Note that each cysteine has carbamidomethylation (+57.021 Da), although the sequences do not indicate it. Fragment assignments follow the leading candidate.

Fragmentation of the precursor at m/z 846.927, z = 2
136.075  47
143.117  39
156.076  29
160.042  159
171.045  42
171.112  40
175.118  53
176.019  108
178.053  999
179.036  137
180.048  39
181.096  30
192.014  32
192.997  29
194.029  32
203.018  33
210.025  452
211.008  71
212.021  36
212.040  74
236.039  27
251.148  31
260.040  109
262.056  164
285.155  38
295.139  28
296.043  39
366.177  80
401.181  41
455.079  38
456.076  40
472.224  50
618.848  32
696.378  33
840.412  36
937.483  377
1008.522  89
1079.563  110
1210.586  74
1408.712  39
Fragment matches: 175.118 = y1; 696.378 = y6; 937.483 = y9; 1008.522 = y10; 1079.563 = y11; 1210.586 = y12; 1408.712 = y14; 171.112 = b2; 285.155 = b3; 143.117 = a2; 472.224 = int(PTMAA)
Hits:
- AVNPTMAAPGSPSLSHR	99%
Modifications: none | Elemental formula: C71H117N23O23S | Share of listed intensity explained: 24% | Neutral mass: 1691.839 Da

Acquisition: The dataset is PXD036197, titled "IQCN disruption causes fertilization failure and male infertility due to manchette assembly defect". The sample comes from Mus musculus. Recorded for this sample: strain: C57BL/6J; material: testis; time: 8 weeks of age; extract: calmodulin immunoprecipitation eluate. Digestion protease: trypsin. Instrument for these spectra: Q Exactive HF. Fragment m/z values are singly charged equivalents where a charge could be assigned, and as recorded otherwise.